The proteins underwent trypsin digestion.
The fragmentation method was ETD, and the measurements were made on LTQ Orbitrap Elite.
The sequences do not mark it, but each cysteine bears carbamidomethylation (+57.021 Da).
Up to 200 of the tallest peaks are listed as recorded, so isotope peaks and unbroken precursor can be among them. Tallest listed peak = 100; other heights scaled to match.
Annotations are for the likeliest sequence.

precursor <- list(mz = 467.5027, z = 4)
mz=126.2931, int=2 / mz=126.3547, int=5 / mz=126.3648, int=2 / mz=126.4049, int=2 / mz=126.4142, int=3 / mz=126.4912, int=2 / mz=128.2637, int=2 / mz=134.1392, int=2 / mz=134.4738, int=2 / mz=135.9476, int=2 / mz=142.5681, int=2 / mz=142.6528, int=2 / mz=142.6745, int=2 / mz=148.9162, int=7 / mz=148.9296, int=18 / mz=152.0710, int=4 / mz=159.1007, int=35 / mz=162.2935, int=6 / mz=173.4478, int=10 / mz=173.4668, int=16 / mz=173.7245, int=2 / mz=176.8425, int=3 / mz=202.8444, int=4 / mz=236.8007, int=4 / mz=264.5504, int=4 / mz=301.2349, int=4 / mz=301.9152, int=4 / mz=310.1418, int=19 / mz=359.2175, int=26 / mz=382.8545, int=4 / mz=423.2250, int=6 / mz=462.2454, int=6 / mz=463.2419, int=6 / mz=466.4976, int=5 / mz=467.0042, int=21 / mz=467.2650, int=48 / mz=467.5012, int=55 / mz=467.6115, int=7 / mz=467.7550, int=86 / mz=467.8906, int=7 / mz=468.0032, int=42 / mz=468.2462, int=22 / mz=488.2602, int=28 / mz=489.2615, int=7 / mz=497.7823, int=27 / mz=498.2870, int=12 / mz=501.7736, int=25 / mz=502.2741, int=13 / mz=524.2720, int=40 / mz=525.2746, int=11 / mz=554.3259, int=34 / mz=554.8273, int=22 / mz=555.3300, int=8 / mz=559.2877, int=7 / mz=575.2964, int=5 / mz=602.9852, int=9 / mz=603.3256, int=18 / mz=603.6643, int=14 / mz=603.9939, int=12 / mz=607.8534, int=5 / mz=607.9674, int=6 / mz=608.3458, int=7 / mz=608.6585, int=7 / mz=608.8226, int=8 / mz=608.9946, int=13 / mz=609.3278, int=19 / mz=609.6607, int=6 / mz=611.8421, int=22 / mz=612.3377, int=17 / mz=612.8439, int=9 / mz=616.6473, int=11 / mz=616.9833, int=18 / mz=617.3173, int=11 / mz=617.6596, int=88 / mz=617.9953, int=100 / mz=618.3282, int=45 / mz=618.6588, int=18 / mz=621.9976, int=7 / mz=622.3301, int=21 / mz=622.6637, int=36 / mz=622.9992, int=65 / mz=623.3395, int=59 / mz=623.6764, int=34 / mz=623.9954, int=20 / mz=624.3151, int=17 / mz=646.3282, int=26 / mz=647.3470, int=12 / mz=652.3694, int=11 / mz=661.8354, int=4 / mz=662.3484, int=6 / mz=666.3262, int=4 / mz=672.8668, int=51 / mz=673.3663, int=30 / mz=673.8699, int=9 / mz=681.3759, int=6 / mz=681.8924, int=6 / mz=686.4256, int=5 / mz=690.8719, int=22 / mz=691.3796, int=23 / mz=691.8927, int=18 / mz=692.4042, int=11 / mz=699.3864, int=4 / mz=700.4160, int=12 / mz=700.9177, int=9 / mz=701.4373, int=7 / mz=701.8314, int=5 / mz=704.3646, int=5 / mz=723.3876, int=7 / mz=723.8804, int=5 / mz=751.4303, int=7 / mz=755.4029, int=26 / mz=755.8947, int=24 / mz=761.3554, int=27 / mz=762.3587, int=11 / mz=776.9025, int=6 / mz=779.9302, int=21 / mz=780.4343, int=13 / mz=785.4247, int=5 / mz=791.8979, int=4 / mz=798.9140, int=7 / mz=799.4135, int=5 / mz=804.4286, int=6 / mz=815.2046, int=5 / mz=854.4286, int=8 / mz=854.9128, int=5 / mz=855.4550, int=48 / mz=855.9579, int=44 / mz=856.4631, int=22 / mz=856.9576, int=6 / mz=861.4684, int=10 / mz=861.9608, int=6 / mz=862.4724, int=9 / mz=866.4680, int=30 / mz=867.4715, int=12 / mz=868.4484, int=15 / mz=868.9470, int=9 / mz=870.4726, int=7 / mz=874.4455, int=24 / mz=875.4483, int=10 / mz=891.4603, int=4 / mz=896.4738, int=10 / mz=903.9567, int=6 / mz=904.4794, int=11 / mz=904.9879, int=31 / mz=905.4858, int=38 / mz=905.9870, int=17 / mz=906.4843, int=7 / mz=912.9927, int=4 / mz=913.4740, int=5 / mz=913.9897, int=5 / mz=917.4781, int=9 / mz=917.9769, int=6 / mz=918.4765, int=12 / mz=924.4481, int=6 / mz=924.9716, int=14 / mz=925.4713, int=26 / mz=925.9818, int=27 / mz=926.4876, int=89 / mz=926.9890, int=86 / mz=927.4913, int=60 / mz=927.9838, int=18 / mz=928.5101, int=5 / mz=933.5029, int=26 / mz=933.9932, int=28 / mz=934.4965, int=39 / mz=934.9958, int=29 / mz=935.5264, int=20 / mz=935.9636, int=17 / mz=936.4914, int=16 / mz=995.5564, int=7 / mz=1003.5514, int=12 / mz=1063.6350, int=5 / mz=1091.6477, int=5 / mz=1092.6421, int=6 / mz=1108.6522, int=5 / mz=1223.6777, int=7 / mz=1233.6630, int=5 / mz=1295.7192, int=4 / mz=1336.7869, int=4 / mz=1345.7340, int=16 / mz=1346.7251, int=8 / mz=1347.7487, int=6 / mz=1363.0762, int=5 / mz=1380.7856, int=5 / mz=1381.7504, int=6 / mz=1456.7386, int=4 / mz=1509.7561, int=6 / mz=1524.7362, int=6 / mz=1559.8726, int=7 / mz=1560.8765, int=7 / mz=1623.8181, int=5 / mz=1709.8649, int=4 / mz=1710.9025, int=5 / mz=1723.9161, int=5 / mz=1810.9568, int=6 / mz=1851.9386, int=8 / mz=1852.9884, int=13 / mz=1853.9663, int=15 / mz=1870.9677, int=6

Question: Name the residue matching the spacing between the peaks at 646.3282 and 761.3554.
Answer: With a residue mass of 115.0269, aspartate (D) matches the gap of 115.0272.

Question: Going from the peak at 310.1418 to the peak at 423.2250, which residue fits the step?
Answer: The gap is 113.0832, which matches leucine or isoleucine (L/I), residue mass 113.0841.

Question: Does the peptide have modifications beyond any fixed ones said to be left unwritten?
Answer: No, there is none to report.

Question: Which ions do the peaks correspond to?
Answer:
662.3484 y6
159.1007 z1 +R
359.2175 z3 +SL
488.2602 z4 +E
575.2964 z5 +S
646.3282 z6 +A
761.3554 z7 +D
874.4455 z8 +L
501.7736 z9^2 +K
559.2877 z10^2 +D
672.8668 z12^2 +KV
723.3876 z13^2 +T
779.9302 z14^2 +L
861.4684 z15^2 +Y
310.1418 c2 +EY
423.2250 c3 +L
524.2720 c4 +T
652.3694 c5 +K
751.4303 c6 +V
866.4680 c7 +D
497.7823 c8^2 +K
554.3259 c9^2 +L
647.3470 c11^2 +DA
690.8719 c12^2 +S
755.4029 c13^2 +E
798.9140 c14^2 +S
855.4550 c15^2 +L
875.4483 z8+H
1003.5514 z9+H
1345.7340 z12+H
1559.8726 z14+H
467.5012 prec^4
622.9992 prec^3
933.9932 prec^2
467.7550 prec^4+i
468.0032 prec^4+2i
489.2615 z4+i
498.2870 c8^2+i
502.2741 z9^2+i
525.2746 c4+i
554.8273 c9^2+i
555.3300 c9^2+2i
623.3395 prec^3+i
623.6764 prec^3+2i
673.3663 z12^2+i
673.8699 z12^2+2i
691.3796 c12^2+i
762.3587 z7+i
780.4343 z14^2+i
799.4135 c14^2+i
855.9579 c15^2+i
856.4631 c15^2+2i
856.9576 c15^2+3i
867.4715 c7+i
934.4965 prec^2+i
934.9958 prec^2+2i
1560.8765 z14+H+i

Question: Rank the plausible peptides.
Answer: EYLTKVDKLDASESLR (99%)

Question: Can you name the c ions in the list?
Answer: c2, c3, c4, c5, c6, c7, c8, c9, c11, c12, c13, c14 and c15.

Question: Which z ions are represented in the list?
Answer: z1, z3, z4, z5, z6, z7, z8, z9, z10, z12, z13, z14 and z15.